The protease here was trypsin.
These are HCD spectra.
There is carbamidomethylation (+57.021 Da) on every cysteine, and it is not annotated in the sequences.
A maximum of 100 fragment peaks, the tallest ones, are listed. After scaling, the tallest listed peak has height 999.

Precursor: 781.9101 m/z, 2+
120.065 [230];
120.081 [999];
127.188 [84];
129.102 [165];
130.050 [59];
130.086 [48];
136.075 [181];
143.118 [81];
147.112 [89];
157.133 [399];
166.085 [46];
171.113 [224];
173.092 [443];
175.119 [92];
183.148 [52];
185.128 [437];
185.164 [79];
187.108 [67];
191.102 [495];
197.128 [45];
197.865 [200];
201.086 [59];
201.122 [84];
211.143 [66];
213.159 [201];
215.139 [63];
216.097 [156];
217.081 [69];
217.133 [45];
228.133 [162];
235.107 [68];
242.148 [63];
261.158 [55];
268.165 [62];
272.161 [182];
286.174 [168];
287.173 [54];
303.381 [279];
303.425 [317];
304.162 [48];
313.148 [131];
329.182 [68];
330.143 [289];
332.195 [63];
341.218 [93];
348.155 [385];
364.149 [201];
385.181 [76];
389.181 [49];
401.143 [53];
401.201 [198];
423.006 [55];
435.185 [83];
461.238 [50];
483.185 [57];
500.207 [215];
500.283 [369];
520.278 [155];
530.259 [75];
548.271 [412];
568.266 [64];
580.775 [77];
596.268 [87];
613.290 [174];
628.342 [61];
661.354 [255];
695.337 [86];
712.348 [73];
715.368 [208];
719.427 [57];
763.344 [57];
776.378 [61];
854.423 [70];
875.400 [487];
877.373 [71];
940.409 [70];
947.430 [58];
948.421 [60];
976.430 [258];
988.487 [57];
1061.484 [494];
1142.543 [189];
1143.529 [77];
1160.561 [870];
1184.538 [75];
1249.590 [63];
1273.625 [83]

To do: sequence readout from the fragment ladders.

For precursor m/z 781.9101 and charge 2+: neutral mass 1561.806 Da.

The b ladder begins at 1.007 (a proton) and is read from the N-terminus:
b2 185.128: +184.121 = possibly A + L/I (order not shown)
b3 286.174: +101.046 = T
b4 401.201: +115.027 = D
b5 548.271: +147.070 = F
b6 661.354: +113.083 = L/I
b7 776.378: +115.024 = D
b? 947.430: +171.052 = possibly G + N (order not shown)
b? 1061.484: +114.054 = N
b? 1160.561: +99.077 = V
b? 1273.625: +113.064 = L/I
Remainder from the last b ion to MH+ minus water: 271.18 = a gap, not read here

The steps fix (184.121 Da)TDFLD(171.052 Da)NVL(271.18 Da), where a mass stands for residues that they leave open. L = Leu or Ile.

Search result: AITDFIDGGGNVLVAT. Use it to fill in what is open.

Gap 184.121 -> AI (184.121)
Gap 171.052 -> GGG (171.064)
Gap 271.18 -> VAT (271.153)
The whole peptide comes to 1561.799 Da, against 1561.806 measured.

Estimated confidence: secure
Assigned peaks: y1+ 120.065, imm F 120.081, internal-VA-CO 143.118, a2+ 157.133, internal-VA 171.113, y2-H2O+ 173.092, b2+ 185.128, internal-VL-CO 185.164, y2+ 191.102, internal-IT-H2O 197.128, internal-VL 213.159, internal-IT 215.139, internal-TD 217.081, internal-FI 261.158, b3-H2O+ 268.165, y3-H2O+ 272.161, b3+ 286.174, internal-TDF 364.149, b4+ 401.201, a5+ 520.278, b5-H2O+ 530.259, b5+ 548.271, b6+ 661.354, b7+ 776.378, b10+ 947.430, b11+ 1061.484, b12-H2O+ 1142.543, b12-NH3+ 1143.529, b12+ 1160.561, b13+ 1273.625